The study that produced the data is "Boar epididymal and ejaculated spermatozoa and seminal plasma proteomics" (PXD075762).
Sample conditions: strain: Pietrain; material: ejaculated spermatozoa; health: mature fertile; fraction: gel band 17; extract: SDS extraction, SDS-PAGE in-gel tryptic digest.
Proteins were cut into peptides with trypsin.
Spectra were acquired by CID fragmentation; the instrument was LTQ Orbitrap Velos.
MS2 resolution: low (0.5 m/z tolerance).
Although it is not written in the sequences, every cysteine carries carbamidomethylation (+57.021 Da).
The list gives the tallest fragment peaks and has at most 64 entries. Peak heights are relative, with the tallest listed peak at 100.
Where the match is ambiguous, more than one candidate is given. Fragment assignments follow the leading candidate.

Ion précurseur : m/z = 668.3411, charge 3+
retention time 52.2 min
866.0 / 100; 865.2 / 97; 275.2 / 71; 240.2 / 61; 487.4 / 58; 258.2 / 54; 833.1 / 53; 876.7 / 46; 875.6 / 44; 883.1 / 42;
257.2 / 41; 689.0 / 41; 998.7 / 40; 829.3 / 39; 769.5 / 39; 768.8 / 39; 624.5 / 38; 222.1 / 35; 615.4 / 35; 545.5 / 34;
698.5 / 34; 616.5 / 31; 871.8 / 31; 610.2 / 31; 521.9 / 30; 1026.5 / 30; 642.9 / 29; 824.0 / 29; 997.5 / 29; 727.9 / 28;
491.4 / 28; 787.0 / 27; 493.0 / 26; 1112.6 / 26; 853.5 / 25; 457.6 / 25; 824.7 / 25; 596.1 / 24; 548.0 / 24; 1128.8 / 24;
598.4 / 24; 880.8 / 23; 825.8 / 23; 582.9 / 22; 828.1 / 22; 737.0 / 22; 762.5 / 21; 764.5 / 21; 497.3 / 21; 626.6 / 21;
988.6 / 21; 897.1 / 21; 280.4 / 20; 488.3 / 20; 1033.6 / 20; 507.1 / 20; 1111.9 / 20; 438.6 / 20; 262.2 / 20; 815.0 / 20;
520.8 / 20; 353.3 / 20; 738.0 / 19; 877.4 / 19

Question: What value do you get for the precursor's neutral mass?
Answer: 2002.001 Da, where the mass equals 3 times (m/z − 1.00728).

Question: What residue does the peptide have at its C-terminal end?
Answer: Lysine (K).

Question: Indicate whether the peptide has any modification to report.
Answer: Yep: cyclisation to pyroglutamate on the N-terminus and oxidation on M11.

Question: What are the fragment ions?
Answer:
y2 +QK 275.2
y4 +PD 487.4
y5 +K 615.4
y6 +M(+15.99) 762.5
y7 +L 875.6
y8 +I 988.6
y9²⁺ +T 545.5
y11²⁺ +TW 689.0
y12²⁺ +C 768.8
b2 +(-17.03)-QK 240.2
b14²⁺ 865.2
y2-H2O 257.2
b8-H2O 997.5
y4 M+1 488.3

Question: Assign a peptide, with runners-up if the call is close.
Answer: (-17.03)-QKNLCTWTILM(+15.99)KPDQK
Reliability: 0.99

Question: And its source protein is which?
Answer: Major seminal plasma glycoprotein PSP-II (P35496), residues 47 to 62 (shared; other genes: 3).

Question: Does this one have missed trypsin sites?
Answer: 1 missed, following K2.

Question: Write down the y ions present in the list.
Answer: y2, y4, y5, y6, y7, y8, y9, y11 and y12.

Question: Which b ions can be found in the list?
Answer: b2 and b14.